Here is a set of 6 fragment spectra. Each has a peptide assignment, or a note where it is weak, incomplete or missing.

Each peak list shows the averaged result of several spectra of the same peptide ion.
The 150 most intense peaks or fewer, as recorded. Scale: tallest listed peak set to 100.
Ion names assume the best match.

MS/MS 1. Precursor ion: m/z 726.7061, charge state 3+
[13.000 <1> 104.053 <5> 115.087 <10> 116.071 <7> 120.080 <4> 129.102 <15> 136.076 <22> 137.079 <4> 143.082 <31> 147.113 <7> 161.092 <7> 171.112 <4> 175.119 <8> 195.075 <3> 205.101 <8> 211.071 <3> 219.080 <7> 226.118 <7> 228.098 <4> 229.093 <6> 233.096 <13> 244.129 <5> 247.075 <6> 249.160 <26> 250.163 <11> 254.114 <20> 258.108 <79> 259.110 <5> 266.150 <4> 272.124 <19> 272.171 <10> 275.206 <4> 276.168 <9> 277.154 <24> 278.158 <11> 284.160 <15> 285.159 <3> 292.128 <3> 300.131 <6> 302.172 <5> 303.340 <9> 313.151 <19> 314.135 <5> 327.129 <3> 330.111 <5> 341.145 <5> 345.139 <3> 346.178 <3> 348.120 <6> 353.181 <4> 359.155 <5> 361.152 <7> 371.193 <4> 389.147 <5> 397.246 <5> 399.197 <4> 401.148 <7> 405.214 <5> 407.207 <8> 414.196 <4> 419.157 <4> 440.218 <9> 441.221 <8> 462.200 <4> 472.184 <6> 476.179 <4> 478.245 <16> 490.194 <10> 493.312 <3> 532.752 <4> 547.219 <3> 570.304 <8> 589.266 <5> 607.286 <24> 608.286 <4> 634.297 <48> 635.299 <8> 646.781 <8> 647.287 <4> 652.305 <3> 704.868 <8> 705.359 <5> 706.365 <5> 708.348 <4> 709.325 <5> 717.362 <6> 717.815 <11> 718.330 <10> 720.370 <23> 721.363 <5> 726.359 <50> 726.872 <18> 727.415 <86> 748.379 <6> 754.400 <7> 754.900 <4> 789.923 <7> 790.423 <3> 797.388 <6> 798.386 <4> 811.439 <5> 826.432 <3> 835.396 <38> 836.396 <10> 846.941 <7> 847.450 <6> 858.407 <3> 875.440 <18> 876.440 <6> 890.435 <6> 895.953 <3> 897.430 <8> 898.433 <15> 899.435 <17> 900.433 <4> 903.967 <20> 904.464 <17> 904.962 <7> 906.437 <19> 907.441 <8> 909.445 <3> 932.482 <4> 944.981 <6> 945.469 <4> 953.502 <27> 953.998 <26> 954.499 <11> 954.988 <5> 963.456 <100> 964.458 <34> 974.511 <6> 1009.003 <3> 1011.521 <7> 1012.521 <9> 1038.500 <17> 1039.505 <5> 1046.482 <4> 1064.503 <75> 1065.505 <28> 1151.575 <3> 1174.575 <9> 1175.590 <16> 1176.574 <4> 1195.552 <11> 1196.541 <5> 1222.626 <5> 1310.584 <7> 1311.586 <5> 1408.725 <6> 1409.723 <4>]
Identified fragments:
147.113	y1
275.206	y2
493.312	y4
1222.626	y10
1408.725	y12
704.868	y12²⁺
754.400	y13²⁺
789.923	y14²⁺
846.941	y15²⁺
903.967	y16²⁺
953.502	y17²⁺
129.102	y1-H2O
944.981	y17-NH3²⁺
1009.003	y18-NH3²⁺
120.080	F immonium
705.359	y12²⁺ 13C
754.900	y13²⁺ 13C
790.423	y14²⁺ 13C
847.450	y15²⁺ 13C
904.464	y16²⁺ 13C
904.962	y16²⁺ 13C2
945.469	y17-NH3²⁺ 13C
953.998	y17²⁺ 13C
954.499	y17²⁺ 13C2
954.988	y17²⁺ 13C3
1409.723	y12 13C
ID: (carb)-TQVNNAVSVDEKDIEAFKK [highly likely]
From protein: PTS system mannose-specific EIIAB component (manX, P69797)

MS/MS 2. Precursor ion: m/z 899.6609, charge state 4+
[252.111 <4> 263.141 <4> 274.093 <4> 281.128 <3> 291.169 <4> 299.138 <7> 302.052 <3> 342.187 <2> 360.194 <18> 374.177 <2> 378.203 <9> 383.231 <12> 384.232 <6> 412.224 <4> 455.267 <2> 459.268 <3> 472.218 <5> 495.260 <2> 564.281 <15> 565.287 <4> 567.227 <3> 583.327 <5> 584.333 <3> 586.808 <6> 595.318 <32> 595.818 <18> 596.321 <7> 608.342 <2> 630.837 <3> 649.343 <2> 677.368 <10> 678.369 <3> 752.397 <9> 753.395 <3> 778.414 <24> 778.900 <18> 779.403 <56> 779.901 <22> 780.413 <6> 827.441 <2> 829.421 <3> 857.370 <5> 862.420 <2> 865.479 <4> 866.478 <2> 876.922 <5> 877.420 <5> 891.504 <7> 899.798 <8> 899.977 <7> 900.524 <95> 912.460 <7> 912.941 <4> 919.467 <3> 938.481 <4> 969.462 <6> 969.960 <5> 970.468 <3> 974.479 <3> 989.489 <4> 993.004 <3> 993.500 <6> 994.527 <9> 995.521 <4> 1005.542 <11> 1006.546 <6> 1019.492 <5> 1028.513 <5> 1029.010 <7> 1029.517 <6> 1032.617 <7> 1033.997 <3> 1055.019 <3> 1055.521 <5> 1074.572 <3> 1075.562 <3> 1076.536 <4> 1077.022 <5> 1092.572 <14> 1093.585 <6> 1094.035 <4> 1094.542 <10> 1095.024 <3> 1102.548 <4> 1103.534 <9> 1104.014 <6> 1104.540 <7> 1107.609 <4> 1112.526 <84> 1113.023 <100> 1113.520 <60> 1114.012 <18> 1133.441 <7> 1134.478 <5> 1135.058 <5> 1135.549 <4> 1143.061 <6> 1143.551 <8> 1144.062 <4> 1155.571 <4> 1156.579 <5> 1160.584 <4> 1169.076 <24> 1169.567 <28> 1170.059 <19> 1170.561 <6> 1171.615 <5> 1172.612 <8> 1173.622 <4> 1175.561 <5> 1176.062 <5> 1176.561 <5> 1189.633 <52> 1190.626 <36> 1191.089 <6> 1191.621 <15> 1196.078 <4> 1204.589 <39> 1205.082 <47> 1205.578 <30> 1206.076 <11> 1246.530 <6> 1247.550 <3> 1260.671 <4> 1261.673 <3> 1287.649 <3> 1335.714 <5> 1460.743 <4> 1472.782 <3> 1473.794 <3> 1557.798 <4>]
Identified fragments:
752.397	y6
865.479	y7
994.527	y8
1107.609	y9
1335.714	y11
1472.782	y12
993.004	y16²⁺
1028.513	y17²⁺
1094.035	y18²⁺
1175.561	y19²⁺
252.111	b2
857.370	b7
1133.441	b9
567.227	b9²⁺
1246.530	b10
1019.492	y17-H2O²⁺
753.395	y6 13C
866.478	y7 13C
993.500	y16²⁺ 13C
995.521	y8 13C
1029.010	y17²⁺ 13C
1029.517	y17²⁺ 13C2
1176.062	y19²⁺ 13C
1176.561	y19²⁺ 13C2
1247.550	b10 13C
1473.794	y12 13C
ID: HNPEFTMM(ox)ELYMAYADYHDLIELTESLFR [more likely than not]; or HNPEFTM(ox)MELYMAYADYHDLIELTESLFR [less likely]
From protein: Lysine--tRNA ligase, heat inducible (lysU, P0A8N5)

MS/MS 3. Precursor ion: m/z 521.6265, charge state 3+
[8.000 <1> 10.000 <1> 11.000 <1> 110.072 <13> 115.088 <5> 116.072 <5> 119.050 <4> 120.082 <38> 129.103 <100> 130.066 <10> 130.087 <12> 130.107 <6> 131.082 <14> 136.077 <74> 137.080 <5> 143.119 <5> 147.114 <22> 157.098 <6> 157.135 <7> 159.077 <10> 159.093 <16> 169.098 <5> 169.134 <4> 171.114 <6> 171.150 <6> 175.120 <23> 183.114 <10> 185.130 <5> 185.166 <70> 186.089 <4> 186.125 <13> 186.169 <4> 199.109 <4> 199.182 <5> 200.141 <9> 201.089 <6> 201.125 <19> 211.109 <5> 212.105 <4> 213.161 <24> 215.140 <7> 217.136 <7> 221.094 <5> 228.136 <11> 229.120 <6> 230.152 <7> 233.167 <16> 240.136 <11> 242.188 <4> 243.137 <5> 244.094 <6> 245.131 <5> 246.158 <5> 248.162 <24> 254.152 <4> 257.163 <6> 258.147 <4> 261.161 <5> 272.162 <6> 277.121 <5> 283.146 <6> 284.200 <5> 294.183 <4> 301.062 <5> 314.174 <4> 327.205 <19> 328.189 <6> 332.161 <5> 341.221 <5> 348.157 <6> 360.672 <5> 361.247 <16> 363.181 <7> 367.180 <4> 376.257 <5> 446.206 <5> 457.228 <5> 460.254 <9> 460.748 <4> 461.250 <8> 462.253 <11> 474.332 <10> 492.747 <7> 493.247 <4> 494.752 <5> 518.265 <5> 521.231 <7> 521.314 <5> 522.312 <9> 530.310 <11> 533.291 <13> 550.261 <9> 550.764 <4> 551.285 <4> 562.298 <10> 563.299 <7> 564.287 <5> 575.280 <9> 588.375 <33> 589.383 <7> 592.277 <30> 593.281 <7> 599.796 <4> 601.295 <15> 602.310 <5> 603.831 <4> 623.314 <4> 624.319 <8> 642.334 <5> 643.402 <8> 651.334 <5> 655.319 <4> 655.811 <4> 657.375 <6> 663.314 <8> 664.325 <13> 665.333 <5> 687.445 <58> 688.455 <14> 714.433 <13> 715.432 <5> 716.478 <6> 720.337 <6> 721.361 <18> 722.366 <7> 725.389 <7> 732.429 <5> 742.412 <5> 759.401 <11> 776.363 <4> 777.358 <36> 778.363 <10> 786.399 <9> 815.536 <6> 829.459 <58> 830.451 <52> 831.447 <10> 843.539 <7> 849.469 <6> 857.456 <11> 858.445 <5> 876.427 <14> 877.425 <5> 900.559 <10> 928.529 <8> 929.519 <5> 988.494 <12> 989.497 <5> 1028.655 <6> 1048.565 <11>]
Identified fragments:
147.114	y1
248.162	y2
361.247	y3
474.332	y4
588.375	y5
687.445	y6
843.539	y8
900.559	y9
592.277	b6
663.314	b7
332.161	b7²⁺
720.337	b8
360.672	b8²⁺
777.358	b9
876.427	b10
129.103	y1-H2O
130.087	y1-NH3
230.152	y2-H2O
116.072	y2-NH3²⁺
446.206	b4-H2O
575.280	b6-NH3
858.445	b10-H2O
564.287	a6
186.089	int(AGG)
327.205	int(VNI)
341.221	int(NII)
136.077	Y immonium
130.107	y1-H2O 13C
137.080	Y immonium 13C
589.383	y5 13C
593.281	b6 13C
688.455	y6 13C
778.363	b9 13C
877.425	b10 13C
ID: RYGSGAAGGVVNIITK [almost certain]

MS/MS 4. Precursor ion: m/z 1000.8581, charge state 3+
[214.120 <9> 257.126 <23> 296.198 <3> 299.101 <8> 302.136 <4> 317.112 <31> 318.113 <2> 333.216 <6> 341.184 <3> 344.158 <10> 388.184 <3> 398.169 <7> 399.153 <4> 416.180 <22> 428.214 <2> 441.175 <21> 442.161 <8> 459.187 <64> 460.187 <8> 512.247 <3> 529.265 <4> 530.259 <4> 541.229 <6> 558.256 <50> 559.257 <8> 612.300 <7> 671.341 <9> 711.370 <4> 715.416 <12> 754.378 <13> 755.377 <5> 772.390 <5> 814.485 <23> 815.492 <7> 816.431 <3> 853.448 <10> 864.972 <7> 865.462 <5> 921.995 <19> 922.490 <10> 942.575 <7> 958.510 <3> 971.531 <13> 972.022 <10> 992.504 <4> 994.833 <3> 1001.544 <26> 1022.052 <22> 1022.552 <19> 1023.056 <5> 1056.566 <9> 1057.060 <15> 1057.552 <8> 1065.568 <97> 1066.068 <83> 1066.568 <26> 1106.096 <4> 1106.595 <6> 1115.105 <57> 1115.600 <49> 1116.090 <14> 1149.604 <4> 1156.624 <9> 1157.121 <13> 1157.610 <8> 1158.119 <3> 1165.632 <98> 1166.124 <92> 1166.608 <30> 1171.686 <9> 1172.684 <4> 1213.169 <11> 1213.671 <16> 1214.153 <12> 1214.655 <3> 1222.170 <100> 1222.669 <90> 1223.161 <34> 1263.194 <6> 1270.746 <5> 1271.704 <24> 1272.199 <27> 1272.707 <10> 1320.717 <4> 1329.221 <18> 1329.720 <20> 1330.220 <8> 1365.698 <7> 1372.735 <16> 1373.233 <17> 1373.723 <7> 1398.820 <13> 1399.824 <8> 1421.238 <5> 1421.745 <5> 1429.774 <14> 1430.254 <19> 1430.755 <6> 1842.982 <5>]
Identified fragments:
333.216	y3
814.485	y7
942.575	y8
1171.686	y10
1270.746	y11
1398.820	y12
864.972	y15²⁺
1842.982	y16
921.995	y16²⁺
971.531	y17²⁺
1022.052	y18²⁺
1065.568	y19²⁺
1115.105	y20²⁺
1165.632	y21²⁺
1222.170	y22²⁺
1271.704	y23²⁺
1329.221	y24²⁺
1372.735	y25²⁺
257.126	b2
344.158	b3
459.187	b4
558.256	b5
671.341	b6
772.390	b7
1056.566	y19-H2O²⁺
1057.060	y19-NH3²⁺
1106.096	y20-H2O²⁺
1156.624	y21-H2O²⁺
1213.169	y22-H2O²⁺
1263.194	y23-NH3²⁺
1320.717	y24-NH3²⁺
1421.238	y26-NH3²⁺
441.175	b4-H2O
442.161	b4-NH3
541.229	b5-NH3
754.378	b7-H2O
853.448	b8-H2O
530.259	a5
214.120	int(VN)
299.101	int(NSD-H2O)
302.136	int(SDV)
317.112	int(NSD)
416.180	int(NSDV)
318.113	int(NSD) 13C
460.187	b4 13C
559.257	b5 13C
755.377	b7-H2O 13C
815.492	y7 13C
865.462	y15²⁺ 13C
922.490	y16²⁺ 13C
972.022	y17²⁺ 13C
1022.552	y18²⁺ 13C
1023.056	y18²⁺ 13C2
1057.552	y19-NH3²⁺ 13C
1066.068	y19²⁺ 13C
1066.568	y19²⁺ 13C2
1106.595	y20-H2O²⁺ 13C
1115.600	y20²⁺ 13C
1116.090	y20²⁺ 13C2
1157.121	y21-H2O²⁺ 13C
1157.610	y21-H2O²⁺ 13C2
1158.119	y21-H2O²⁺ 13C3
1166.124	y21²⁺ 13C
1166.608	y21²⁺ 13C2
1172.684	y10 13C
1213.671	y22-H2O²⁺ 13C
1214.153	y22-H2O²⁺ 13C2
1214.655	y22-H2O²⁺ 13C3
1222.669	y22²⁺ 13C
1223.161	y22²⁺ 13C2
1272.199	y23²⁺ 13C
1272.707	y23²⁺ 13C2
1329.720	y24²⁺ 13C
1330.220	y24²⁺ 13C2
1373.233	y25²⁺ 13C
1373.723	y25²⁺ 13C2
1399.824	y12 13C
1421.745	y26-NH3²⁺ 13C
ID: (carb)-VNSDVLTVSTVNSQDQVTQKPLRDSVK [almost certain]
From protein: DNA-binding protein Fis (fis, P0A6R3)

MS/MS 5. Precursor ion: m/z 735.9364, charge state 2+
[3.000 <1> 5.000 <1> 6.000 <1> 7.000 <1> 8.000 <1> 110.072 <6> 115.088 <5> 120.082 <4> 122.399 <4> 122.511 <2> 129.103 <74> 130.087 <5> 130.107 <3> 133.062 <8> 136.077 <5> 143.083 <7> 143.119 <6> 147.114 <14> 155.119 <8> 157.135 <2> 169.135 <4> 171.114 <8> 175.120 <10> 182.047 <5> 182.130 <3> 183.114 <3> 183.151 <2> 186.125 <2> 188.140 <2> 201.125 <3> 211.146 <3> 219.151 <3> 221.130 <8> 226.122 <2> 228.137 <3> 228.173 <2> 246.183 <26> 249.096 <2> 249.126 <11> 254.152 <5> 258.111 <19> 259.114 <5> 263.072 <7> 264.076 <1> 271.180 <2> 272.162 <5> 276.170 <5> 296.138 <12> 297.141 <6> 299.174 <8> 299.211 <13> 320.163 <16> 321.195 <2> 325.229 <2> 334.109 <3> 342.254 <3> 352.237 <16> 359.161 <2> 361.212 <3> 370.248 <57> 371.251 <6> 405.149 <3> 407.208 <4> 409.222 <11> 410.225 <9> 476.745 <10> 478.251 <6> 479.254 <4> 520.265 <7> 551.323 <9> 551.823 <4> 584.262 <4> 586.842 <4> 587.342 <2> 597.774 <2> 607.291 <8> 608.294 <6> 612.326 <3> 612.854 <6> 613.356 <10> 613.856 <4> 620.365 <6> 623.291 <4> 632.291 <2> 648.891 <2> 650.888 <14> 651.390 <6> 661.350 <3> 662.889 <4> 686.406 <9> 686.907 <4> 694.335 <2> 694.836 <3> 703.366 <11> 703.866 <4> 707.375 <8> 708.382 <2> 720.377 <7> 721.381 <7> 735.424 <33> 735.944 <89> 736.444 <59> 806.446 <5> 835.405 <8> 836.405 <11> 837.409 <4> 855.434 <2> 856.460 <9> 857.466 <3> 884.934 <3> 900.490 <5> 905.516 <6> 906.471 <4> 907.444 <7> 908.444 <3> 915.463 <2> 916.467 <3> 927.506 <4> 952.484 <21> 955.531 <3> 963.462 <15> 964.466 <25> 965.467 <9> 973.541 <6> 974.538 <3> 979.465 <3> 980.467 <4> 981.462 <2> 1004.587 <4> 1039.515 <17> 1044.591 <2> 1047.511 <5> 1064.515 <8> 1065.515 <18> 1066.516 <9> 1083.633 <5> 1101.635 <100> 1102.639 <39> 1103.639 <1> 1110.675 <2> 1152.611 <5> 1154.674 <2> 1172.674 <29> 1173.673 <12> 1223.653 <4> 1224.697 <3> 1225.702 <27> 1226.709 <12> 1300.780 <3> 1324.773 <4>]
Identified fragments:
147.114	y1
246.183	y2
707.375	y7
806.446	y8
905.516	y9
1004.587	y10
1101.635	y11
551.323	y11²⁺
1172.674	y12
586.842	y12²⁺
1300.780	y13
650.888	y13²⁺
686.406	y14²⁺
171.114	b2
299.211	b3
370.248	b4
1225.702	b13
613.356	b13²⁺
1324.773	b14
662.889	b14²⁺
129.103	y1-H2O
130.087	y1-NH3
228.173	y2-H2O
1083.633	y11-H2O
1154.674	y12-H2O
352.237	b4-H2O
143.119	a2
342.254	a4
735.944	precursor²⁺
226.122	int(PAG)
228.137	int(AGV)
271.180	int(AKA)
130.107	y1-H2O 13C
371.251	b4 13C
551.823	y11²⁺ 13C
587.342	y12²⁺ 13C
613.856	b13²⁺ 13C
651.390	y13²⁺ 13C
686.907	y14²⁺ 13C
708.382	y7 13C
736.444	precursor²⁺ 13C
1102.639	y11 13C
1103.639	y11 13C2
1173.673	y12 13C
1226.709	b13 13C
ID: VAKAPVVVPAGVDVK with a sodium ion in place of a proton (+21.982 Da) (unlocalised) [almost certain]
From protein: Large ribosomal subunit protein uL6 (rplF, P0AG55)

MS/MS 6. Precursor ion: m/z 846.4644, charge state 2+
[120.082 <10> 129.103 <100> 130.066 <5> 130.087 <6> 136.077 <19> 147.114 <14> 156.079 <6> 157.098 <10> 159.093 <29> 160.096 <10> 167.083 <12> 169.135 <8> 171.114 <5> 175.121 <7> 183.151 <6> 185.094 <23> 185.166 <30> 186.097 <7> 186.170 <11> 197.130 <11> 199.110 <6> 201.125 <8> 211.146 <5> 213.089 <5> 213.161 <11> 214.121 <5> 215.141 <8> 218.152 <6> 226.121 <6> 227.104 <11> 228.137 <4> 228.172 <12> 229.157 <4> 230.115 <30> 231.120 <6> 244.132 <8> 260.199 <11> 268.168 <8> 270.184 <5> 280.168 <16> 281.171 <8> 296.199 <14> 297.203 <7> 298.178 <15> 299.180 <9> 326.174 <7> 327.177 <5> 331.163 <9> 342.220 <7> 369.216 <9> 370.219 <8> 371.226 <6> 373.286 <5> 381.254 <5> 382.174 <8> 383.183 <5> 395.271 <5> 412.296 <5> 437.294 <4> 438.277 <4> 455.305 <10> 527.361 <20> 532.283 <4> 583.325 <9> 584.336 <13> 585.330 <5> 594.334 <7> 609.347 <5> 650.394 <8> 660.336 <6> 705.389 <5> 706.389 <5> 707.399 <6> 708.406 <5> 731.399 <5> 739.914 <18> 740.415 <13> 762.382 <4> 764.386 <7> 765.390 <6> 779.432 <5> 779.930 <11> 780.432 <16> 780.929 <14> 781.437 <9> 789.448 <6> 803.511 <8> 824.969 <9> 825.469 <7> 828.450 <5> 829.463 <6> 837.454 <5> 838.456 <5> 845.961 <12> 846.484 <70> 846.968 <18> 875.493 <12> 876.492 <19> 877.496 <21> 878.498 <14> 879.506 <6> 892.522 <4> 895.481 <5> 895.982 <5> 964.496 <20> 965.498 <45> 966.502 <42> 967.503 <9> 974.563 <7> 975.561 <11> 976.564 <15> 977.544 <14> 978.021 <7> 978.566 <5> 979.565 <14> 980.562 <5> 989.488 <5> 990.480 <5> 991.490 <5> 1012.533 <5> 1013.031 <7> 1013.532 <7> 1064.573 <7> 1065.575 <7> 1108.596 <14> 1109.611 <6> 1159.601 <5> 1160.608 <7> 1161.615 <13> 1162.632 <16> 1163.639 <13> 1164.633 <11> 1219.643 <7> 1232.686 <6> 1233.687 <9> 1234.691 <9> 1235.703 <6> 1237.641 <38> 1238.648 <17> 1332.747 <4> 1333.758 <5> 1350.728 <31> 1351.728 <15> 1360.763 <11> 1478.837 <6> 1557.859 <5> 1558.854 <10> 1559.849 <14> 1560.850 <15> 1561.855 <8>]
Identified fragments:
147.114	y1
260.199	y2
373.286	y3
650.394	y5
892.522	y7
979.565	y8
1108.596	y9
1237.641	y10
1350.728	y11
1478.837	y12
739.914	y12²⁺
789.448	y13²⁺
214.121	b2
342.220	b3
455.305	b4
584.336	b5
660.336	b11²⁺
129.103	y1-H2O
130.087	y1-NH3
875.493	y7-NH3
1219.643	y10-H2O
731.399	y12-NH3²⁺
1560.850	y13-NH3
780.432	y13-H2O²⁺
437.294	b4-H2O
438.277	b4-NH3
837.454	precursor-H2O²⁺
846.484	precursor²⁺
136.077	Y immonium
585.330	b5 13C
740.415	y12²⁺ 13C
780.929	y13-H2O²⁺ 13C
781.437	y13-H2O²⁺ 13C2
980.562	y8 13C
1109.611	y9 13C
1238.648	y10 13C
1351.728	y11 13C
1561.855	y13-NH3 13C
ID: (carb)-AVKIEESEINYLLK [almost certain]

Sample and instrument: organism=Escherichia coli. Method used for fragmentation: HCD.